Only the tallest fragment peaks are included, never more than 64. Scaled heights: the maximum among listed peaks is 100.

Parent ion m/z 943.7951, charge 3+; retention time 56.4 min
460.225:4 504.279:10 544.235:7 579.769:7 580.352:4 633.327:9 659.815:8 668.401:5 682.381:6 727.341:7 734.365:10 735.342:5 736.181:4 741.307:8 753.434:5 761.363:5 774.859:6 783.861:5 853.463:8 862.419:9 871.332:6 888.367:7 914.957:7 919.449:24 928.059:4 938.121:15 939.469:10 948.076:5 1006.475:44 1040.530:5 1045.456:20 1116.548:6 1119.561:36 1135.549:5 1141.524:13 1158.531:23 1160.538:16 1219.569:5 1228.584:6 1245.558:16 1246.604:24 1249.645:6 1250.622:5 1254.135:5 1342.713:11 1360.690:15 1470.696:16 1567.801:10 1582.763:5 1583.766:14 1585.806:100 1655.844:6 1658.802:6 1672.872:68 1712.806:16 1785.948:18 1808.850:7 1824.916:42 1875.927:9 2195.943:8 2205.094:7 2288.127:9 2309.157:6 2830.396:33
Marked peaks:
- 504.279: y4
- 633.327: y5
- 734.365: y6
- 862.419: y7
- 919.449: y8
- 460.225: y8^2
- 1006.475: y9
- 1119.561: y10
- 1360.690: y12
- 1585.806: y14
- 1672.872: y15
- 1785.948: y16
- 544.235: b5
- 888.367: b8
- 735.342: b13^2
- 1582.763: b14
- 1342.713: y12-H2O
- 1567.801: y14-H2O
- 1655.844: y15-NH3
- 741.307: b7-H2O
- 871.332: b8-NH3
- 938.121: precursor-NH3^3
Ranked matches:
#1 QAESQSQERISPQIQLSGQTEQTQK [0.99]
Monoisotopic mass: 2828.3900 Da | Mass error: -9.4 ppm | Share of listed intensity explained: 50% | Species: Homo sapiens

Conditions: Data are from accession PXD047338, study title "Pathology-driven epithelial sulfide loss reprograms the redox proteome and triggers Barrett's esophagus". Species: Homo sapiens. Sample details: material: esophageal biopsy. Protein cleavage by trypsin. What were the spectra measured on? timsTOF Pro 2.